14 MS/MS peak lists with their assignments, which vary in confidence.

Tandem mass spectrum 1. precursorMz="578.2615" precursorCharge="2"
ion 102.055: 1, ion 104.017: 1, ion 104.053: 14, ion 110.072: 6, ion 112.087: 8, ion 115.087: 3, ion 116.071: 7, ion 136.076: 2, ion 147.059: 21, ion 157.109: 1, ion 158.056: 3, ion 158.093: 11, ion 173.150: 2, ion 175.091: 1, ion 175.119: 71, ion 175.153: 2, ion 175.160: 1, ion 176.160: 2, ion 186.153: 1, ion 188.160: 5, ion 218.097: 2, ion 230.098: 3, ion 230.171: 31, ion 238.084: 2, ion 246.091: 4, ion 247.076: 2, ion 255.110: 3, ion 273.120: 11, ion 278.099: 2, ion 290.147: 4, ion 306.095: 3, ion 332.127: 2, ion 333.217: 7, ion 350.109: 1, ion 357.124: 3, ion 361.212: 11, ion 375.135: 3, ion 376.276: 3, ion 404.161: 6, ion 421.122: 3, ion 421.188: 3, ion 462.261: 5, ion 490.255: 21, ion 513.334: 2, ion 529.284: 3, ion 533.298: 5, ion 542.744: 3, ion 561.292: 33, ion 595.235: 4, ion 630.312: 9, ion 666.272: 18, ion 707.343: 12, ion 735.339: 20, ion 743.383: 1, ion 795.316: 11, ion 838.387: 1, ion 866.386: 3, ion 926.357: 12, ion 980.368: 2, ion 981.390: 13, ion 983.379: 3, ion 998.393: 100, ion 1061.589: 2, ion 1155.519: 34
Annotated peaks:
102.055	imm(E)
104.053	imm(M)
112.087	imm(R-NH3)
157.109	y1-H2O
158.093	y1-NH3
175.119	y1
218.097	AC(pam)-CO internal
230.171	cleaved tag
246.091	AC(pam) internal
247.076	MD internal
273.120	y2-NH3
278.099	C(pam)M-CO internal
290.147	y2
306.095	C(pam)M internal
333.217	a1
357.124	EAC(pam)-H2O internal
361.212	b1
375.135	EAC(pam) internal
404.161	y3-NH3
421.122	C(pam)MD internal
421.188	y3
462.261	a2
490.255	b2
533.298	a3
561.292	b3
595.235	y4
666.272	y5
707.343	a4
735.339	b4
795.316	y6
838.387	a5
866.386	b5
1155.519	parent
Call: (tmt)-MEAC(pam)MDR
Est. probability: 0.99
PTMs: a TMT 6/10/11-plex tag on the N-terminus and propionamide on C4 | Molecular formula: C42[13C]4H79N12[15N]O15S3 | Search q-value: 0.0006 | From protein: Guanine nucleotide-binding protein G(I)/G(S)/G(O) subunit gamma-4 (Gng4, P50153) | Neutral mass: 1154.508 Da | Order taken from the database: none

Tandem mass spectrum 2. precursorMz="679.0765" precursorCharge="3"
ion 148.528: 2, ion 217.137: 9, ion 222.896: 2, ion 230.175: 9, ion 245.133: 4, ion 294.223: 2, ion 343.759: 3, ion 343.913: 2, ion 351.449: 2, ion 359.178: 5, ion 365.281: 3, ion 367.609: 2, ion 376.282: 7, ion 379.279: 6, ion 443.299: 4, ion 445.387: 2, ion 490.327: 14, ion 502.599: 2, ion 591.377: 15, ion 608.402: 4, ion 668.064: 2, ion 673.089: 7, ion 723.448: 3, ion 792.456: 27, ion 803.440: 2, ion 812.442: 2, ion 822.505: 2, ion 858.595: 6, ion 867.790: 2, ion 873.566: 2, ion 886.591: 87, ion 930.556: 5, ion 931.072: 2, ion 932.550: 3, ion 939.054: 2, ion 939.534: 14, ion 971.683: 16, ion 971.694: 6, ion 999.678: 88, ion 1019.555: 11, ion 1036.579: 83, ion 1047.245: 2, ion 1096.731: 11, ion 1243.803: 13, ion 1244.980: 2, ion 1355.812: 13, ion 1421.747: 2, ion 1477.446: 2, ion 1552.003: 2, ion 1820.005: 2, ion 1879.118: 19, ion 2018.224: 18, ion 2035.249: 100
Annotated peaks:
217.137	PF-CO internal
230.175	cleaved tag
245.133	PF internal
294.223	b1²⁺
343.759	b2²⁺
359.178	PFN internal
376.282	y1
379.279	b3²⁺
490.327	y2
591.377	y3
673.089	parent-H2O³⁺
792.456	y5
858.595	a4
886.591	b4
939.534	y6
971.683	a5
999.678	b5
1019.555	y7-NH3
1036.579	y7
1096.731	b6
1243.803	b7
2035.249	parent
Call: (tmt)-K(tmt)VAEIPFNSTNK(tmt)
Est. probability: 0.99
PTMs: a TMT 6/10/11-plex tag on the N-terminus, a TMT 6/10/11-plex tag on K1 and a TMT 6/10/11-plex tag on K12 | Molecular formula: C84[13C]12H158N19[15N]3O25 | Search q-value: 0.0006 | Neutral mass: 2034.208 Da | Order taken from the database: N8-S9

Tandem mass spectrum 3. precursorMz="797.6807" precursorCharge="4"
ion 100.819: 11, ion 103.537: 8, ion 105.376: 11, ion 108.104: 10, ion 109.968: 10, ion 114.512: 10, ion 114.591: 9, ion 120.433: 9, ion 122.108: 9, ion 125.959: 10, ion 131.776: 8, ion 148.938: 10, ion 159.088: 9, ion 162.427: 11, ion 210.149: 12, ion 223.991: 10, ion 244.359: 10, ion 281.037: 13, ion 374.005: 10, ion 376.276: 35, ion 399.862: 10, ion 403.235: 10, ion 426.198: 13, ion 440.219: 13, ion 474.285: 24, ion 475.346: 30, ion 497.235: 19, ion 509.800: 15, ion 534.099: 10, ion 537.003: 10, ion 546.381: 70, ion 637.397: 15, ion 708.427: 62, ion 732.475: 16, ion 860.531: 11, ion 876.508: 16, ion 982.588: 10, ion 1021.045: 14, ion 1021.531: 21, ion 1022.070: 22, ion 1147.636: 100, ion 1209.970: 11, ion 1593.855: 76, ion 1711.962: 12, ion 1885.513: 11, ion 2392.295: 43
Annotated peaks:
376.276	y1
426.198	AEPQ internal
475.346	y2
497.235	PQAEA internal
546.381	y3
637.397	b5
708.427	b6
732.475	y5
860.531	y6
876.508	b8
1021.045	y19²⁺
1147.636	b11
Call: (tmt)-APAPAAPAAAEPQAEAPAAAASSEQSVAVK(tmt)
Est. probability: 0.90
PTMs: a TMT 6/10/11-plex tag on the N-terminus and a TMT 6/10/11-plex tag on K30 | Molecular formula: C133[13C]8H229N35[15N]2O46 | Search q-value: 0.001 | From protein: Brain acid soluble protein 1 (Basp1, Q91XV3) | Neutral mass: 3186.694 Da | Order taken from the database: A1-A5, P7-A8, A9-E11, P12-E24, S26-V27

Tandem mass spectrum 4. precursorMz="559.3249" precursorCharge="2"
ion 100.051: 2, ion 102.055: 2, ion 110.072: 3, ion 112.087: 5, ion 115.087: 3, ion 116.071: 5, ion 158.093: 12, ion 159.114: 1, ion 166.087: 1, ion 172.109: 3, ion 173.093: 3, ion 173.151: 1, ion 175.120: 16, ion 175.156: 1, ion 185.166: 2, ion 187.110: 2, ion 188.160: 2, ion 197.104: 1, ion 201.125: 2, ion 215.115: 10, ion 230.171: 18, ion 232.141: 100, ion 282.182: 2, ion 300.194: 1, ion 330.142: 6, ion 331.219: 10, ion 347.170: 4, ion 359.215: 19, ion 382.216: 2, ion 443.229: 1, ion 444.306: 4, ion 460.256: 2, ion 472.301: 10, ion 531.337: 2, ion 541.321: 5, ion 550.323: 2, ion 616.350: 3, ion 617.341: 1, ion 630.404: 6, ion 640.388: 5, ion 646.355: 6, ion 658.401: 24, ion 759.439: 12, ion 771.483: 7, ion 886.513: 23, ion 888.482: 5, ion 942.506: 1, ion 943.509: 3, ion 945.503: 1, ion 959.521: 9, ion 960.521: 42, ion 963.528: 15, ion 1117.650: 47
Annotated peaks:
102.055	imm(E)
112.087	imm(R-NH3)
158.093	y1-NH3
159.114	SV-CO internal
175.120	y1
187.110	SV internal
201.125	LS internal
215.115	y2-NH3
230.171	cleaved tag
232.141	y2
282.182	LSV-H2O internal
300.194	LSV internal
330.142	y3-NH3
331.219	a1
347.170	y3
359.215	b1
443.229	y4-NH3
444.306	a2
460.256	y4
472.301	b2
531.337	a3
541.321	b3-H2O
550.323	parent-H2O²⁺
630.404	a4
640.388	b4-H2O
646.355	y6
658.401	b4
759.439	y7
771.483	b5
886.513	b6
1117.650	parent
Call: (tmt)-ELSVIDGR
Est. probability: 0.99
PTMs: a TMT 6/10/11-plex tag on the N-terminus | Molecular formula: C45[13C]4H85N12[15N]O16 | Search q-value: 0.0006 | Neutral mass: 1116.635 Da | Order taken from the database: S3-V4

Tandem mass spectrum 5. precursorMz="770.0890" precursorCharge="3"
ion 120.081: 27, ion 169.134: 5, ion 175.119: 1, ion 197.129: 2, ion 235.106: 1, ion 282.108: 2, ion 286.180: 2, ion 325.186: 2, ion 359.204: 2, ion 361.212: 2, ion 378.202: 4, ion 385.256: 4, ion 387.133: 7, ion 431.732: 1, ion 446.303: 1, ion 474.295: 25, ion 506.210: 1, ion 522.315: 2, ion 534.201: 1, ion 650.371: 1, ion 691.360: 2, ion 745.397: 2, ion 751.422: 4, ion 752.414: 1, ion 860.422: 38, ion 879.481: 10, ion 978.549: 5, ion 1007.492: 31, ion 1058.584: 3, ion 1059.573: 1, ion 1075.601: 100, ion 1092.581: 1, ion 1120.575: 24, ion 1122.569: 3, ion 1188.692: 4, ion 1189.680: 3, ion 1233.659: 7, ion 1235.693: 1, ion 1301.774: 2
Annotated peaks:
120.081	imm(F)
169.134	PV-CO internal
175.119	y1
197.129	PV internal
325.186	PVQ internal
361.212	b1
385.256	y3
387.133	PC(pam)D internal
431.732	y7-NH3²⁺
446.303	a2
474.295	b2
522.315	y4
534.201	PC(pam)DF internal
650.371	y5
745.397	b4
751.422	y6
860.422	b5
879.481	y7
978.549	y8
1007.492	b6
1058.584	y9-NH3
1075.601	y9
1092.581	a7
1120.575	b7
1188.692	y10
1233.659	b8
1301.774	y11
Call: (tmt)-MIPC(pam)DFLIPVQTQHPIR
Est. probability: 0.99
PTMs: a TMT 6/10/11-plex tag on the N-terminus and propionamide on C4 | Molecular formula: C102[13C]4H171N26[15N]O26S2 | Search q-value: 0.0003 | Neutral mass: 2307.245 Da | Order taken from the database: P3-C4, P15-I16

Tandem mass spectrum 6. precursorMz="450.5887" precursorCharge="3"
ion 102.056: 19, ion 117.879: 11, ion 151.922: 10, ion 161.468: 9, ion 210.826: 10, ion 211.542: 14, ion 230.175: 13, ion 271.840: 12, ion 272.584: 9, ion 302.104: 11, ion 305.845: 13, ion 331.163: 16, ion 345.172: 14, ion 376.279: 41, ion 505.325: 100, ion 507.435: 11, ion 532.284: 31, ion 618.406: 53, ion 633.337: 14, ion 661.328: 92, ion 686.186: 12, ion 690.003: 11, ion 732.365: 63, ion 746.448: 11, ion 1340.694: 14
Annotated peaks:
102.056	imm(E)
230.175	cleaved tag
376.279	y1
505.325	y2
532.284	b3
618.406	y3
661.328	b4
732.365	b5
Call: (tmt)-GMNEALEK(tmt)
Est. probability: 0.99
PTMs: a TMT 6/10/11-plex tag on the N-terminus and a TMT 6/10/11-plex tag on K8 | Molecular formula: C52[13C]8H102N12[15N]2O18S | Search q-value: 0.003 | From protein: Neurofilament light polypeptide (Nefl, P08551) | Neutral mass: 1348.744 Da | Order taken from the database: G1-N3

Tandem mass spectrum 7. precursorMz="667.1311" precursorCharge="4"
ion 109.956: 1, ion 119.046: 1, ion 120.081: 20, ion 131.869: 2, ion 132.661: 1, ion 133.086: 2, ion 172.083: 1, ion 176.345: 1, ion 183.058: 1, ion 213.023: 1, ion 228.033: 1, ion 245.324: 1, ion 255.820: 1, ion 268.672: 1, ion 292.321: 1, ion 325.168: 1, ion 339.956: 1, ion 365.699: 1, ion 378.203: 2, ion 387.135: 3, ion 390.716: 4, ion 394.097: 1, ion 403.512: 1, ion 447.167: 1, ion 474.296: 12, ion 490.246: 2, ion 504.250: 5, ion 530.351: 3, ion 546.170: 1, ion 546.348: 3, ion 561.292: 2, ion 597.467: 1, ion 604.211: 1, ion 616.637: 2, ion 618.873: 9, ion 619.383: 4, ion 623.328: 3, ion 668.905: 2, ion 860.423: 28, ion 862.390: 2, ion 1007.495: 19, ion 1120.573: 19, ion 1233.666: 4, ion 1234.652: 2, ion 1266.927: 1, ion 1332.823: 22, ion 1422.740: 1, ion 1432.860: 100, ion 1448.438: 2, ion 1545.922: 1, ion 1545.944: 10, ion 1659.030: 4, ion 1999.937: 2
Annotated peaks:
120.081	imm(F)
387.135	PC(pam)D internal
474.296	b2
618.873	y8²⁺
860.423	b5
1007.495	b6
1120.573	b7
1233.666	b8
1432.860	y10
1545.944	y11
1659.030	y12
Call: (tmt)-MIPC(pam)DFLIPVQTQHPIRK(tmt)
Est. probability: 0.90
PTMs: a TMT 6/10/11-plex tag on the N-terminus, propionamide on C4 and a TMT 6/10/11-plex tag on K18 | Molecular formula: C116[13C]8H203N29[15N]2O29S2 | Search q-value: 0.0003 | Neutral mass: 2664.495 Da | Order taken from the database: M1-I2, P3-D5, P9-V10, Q11-K18

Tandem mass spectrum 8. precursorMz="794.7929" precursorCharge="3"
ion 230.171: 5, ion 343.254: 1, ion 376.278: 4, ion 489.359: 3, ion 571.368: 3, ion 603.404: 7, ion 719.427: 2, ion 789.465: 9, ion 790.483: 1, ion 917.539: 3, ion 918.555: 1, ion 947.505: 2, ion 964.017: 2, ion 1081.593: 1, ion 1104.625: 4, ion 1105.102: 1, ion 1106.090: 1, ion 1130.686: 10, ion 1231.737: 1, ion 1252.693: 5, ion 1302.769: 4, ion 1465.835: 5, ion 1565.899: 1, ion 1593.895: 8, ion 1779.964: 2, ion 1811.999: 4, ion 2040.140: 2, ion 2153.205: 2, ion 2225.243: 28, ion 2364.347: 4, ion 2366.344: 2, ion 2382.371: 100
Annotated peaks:
230.171	cleaved tag
343.254	b1
376.278	y1
489.359	y2
571.368	b3
603.404	y3
917.539	y5
947.505	b12²⁺
964.017	y12²⁺
1130.686	b6
1231.737	b7
1252.693	y8
1302.769	b8
1465.835	b9
1565.899	a10
1593.895	b10
1779.964	b11
1811.999	y11
2040.140	y13
2382.371	parent
Call: (tmt)-LLDK(tmt)SDTAYQWNLK(tmt)
Est. probability: 0.99
PTMs: a TMT 6/10/11-plex tag on the N-terminus, a TMT 6/10/11-plex tag on K4 and a TMT 6/10/11-plex tag on K14 | Molecular formula: C101[13C]12H179N22[15N]3O30 | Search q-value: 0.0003 | From protein: Oligodendrocyte-myelin glycoprotein (Omg, Q63912) | Neutral mass: 2381.357 Da | Order taken from the database: K4-D6

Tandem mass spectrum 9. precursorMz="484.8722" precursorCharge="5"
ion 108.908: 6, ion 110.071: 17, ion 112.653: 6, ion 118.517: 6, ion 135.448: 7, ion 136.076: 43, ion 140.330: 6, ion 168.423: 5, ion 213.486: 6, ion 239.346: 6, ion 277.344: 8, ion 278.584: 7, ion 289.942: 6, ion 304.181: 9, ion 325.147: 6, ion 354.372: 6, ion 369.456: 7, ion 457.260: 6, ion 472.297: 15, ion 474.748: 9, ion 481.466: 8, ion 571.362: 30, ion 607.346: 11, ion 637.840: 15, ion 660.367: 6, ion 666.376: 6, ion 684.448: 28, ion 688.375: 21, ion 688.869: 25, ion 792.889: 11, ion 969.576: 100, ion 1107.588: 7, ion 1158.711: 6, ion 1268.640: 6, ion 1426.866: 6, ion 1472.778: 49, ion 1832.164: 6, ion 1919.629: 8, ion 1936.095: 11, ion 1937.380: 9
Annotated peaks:
110.071	imm(H)
136.076	imm(Y)
472.297	b2
481.466	parent-NH3⁵⁺
571.362	b3
637.840	y11²⁺
684.448	b4
688.375	y12²⁺
1472.778	y13
Call: (tmt)-IEVLYTPTAMIRPEPAHPR
Est. probability: 0.90
PTMs: a TMT 6/10/11-plex tag on the N-terminus | Molecular formula: C107[13C]4H179N28[15N]O29S | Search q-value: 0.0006 | From protein: Cell adhesion molecule 3 (Cadm3, Q99N28) | Neutral mass: 2419.325 Da | Order taken from the database: I1-E2, Y5-T6, A9-R19

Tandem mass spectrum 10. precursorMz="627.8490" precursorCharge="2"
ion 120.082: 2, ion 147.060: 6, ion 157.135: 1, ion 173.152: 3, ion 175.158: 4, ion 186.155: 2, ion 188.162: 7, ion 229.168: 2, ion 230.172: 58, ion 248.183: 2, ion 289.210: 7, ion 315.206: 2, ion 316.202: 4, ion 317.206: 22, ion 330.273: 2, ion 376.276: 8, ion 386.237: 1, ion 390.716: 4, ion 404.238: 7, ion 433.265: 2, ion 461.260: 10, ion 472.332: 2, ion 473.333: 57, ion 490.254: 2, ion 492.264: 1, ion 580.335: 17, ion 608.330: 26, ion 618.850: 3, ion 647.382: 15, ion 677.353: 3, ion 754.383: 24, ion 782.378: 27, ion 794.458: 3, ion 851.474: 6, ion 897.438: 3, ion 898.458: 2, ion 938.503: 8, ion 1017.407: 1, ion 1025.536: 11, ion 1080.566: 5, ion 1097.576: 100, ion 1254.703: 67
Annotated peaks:
120.082	imm(F)
230.172	cleaved tag
289.210	a1
317.206	b1
376.276	y1
404.238	b2
433.265	a3
461.260	b3
473.333	y2
580.335	a4
608.330	b4
618.850	parent-H2O²⁺
647.382	y3
754.383	a5
782.378	b5
794.458	y4
851.474	y5
938.503	y6
1254.703	parent
Call: (tmt)-SSGFC(pam)PK(tmt)
Est. probability: 0.99
PTMs: a TMT 6/10/11-plex tag on the N-terminus, propionamide on C5 and a TMT 6/10/11-plex tag on K7 | Molecular formula: C50[13C]8H93N11[15N]2O15S | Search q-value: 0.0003 | From protein: Choline transporter-like protein 1 (Slc44a1, Q6X893) | Neutral mass: 1253.683 Da | Order taken from the database: none

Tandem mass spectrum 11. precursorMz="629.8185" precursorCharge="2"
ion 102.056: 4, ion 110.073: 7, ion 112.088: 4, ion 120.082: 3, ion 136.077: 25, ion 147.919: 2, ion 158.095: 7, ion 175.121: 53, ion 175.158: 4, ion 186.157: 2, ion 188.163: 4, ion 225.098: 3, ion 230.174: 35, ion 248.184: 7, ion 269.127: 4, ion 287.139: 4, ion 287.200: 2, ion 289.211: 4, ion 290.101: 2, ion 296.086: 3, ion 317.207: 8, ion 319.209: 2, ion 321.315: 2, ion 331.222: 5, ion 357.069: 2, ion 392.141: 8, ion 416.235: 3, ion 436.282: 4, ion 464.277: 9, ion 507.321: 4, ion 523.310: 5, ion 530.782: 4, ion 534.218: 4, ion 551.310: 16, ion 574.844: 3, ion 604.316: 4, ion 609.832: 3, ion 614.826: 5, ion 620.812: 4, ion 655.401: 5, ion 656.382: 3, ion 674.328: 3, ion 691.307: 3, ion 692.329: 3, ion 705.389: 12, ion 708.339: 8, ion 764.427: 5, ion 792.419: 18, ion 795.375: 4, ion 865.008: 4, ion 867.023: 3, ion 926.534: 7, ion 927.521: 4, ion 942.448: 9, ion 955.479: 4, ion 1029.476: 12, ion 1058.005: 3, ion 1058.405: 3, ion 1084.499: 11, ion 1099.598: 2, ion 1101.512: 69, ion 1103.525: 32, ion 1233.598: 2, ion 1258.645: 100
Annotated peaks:
102.056	imm(E)
112.088	imm(R-NH3)
120.082	imm(F)
136.077	imm(Y)
158.095	y1-NH3
175.121	y1
230.174	cleaved tag
269.127	y4-NH3²⁺
287.139	y2-NH3
289.211	a1
317.207	b1
436.282	a2
464.277	b2
523.310	a3
551.310	b3
620.812	parent-H2O²⁺
691.307	y6-NH3
705.389	b5
708.339	y6
764.427	a6
792.419	b6
795.375	y7
942.448	y8
955.479	b7
1258.645	parent
Call: (tmt)-SFSPGSYER
Est. probability: 0.99
PTMs: a TMT 6/10/11-plex tag on the N-terminus | Molecular formula: C53[13C]4H84N13[15N]O18 | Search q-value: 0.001 | From protein: Neurofibromin (Nf1, Q04690) | Neutral mass: 1257.622 Da | Order taken from the database: P4-G5

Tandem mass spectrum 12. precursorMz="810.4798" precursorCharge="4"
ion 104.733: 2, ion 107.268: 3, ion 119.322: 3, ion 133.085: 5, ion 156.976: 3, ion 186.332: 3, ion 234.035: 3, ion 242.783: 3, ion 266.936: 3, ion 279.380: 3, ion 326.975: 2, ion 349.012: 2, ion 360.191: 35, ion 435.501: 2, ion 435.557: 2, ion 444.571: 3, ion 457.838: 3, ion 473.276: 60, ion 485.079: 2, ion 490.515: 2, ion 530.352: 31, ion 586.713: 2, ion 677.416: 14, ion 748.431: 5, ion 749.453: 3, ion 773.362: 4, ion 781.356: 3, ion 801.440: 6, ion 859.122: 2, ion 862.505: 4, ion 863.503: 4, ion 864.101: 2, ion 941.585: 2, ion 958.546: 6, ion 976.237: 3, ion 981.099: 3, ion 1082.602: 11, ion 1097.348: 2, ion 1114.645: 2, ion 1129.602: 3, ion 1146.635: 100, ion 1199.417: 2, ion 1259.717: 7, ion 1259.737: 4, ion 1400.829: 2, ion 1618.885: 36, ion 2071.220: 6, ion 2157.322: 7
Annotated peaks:
958.546	b7
981.099	b15²⁺
1082.602	y10
2071.220	y18
2157.322	b17
Call: (tmt)-SNLVISDPIPGAK(tmt)PLPVPPELAPFVGR
Est. probability: 0.60
Neutral mass: 3237.890 Da

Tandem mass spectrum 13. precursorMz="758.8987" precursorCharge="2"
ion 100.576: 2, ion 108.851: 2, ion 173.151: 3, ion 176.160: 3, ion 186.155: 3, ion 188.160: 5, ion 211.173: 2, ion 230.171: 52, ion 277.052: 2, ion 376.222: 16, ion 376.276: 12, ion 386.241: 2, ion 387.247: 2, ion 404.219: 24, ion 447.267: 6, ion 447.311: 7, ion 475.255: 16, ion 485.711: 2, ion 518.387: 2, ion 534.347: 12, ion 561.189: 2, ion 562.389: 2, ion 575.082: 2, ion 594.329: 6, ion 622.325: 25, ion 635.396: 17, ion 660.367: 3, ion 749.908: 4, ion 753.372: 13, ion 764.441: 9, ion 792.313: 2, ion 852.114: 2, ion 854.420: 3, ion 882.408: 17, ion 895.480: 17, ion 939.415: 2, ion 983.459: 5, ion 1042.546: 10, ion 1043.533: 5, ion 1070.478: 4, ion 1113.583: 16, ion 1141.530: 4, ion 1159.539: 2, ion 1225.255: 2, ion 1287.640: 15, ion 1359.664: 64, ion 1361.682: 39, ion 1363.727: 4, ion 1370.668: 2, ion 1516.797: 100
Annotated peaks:
230.171	cleaved tag
376.222	a1
376.276	y1
404.219	b1
447.267	a2
447.311	y2
475.255	b2
534.347	y3
594.329	a3
622.325	b3
635.396	y4
753.372	b4
764.441	y5
854.420	a5
882.408	b5
895.480	y6
983.459	b6
1042.546	y7
1070.478	b7
1113.583	y8
1141.530	b8
1516.797	parent
Call: (tmt)-C(pam)AFMETSAK(tmt)
Est. probability: 0.99
PTMs: a TMT 6/10/11-plex tag on the N-terminus, propionamide on C1 and a TMT 6/10/11-plex tag on K9 | Molecular formula: C60[13C]8H111N13[15N]2O19S2 | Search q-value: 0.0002 | Neutral mass: 1515.783 Da | Order taken from the database: none

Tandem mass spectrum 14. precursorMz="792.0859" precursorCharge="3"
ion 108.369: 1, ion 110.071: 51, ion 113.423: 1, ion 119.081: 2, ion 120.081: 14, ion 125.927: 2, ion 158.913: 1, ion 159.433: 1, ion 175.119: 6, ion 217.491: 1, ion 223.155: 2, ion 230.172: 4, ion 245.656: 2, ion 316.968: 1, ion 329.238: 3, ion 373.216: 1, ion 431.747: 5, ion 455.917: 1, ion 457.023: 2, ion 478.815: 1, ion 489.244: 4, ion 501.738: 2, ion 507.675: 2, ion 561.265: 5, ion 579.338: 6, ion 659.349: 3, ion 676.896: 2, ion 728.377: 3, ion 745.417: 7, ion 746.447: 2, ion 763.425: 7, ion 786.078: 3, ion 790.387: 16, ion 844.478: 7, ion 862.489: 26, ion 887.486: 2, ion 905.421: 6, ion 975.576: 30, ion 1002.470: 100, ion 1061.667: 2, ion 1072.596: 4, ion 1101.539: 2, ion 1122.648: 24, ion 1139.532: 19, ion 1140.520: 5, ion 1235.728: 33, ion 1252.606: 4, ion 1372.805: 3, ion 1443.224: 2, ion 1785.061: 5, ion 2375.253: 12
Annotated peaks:
110.071	imm(H)
120.081	imm(F)
175.119	y1
230.172	cleaved tag
329.238	b1
489.244	y5
501.738	y10²⁺
561.265	y11-H2O²⁺
579.338	b3
659.349	y7
745.417	b5-H2O
763.425	b5
786.078	parent-H2O³⁺
790.387	y8
844.478	b6-H2O
862.489	b6
905.421	y9
975.576	b7
1002.470	y10
1122.648	b8
1139.532	y11
1235.728	b9
1252.606	y12
1372.805	b10
Call: (tmt)-VYSPSVLFLHPDMGIGGAER
Est. probability: 0.99
PTMs: a TMT 6/10/11-plex tag on the N-terminus | Molecular formula: C105[13C]4H169N26[15N]O30S | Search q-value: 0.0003 | From protein: Alpha-1,3/1,6-mannosyltransferase ALG2 (Alg2, Q9DBE8) | Neutral mass: 2373.236 Da | Order taken from the database: Y2-S3, P4-S5, G14-I15, G16-E19

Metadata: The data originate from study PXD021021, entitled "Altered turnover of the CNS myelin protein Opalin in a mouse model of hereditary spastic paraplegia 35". The sample material stems from Mus musculus. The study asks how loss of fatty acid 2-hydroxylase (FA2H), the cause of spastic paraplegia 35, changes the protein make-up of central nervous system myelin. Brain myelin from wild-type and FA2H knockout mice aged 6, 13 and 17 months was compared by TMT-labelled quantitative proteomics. Digestion: trypsin. MS instrument: LTQ Orbitrap Velos. Fragment peaks have been charge-reduced to 1+ wherever their charge could be determined.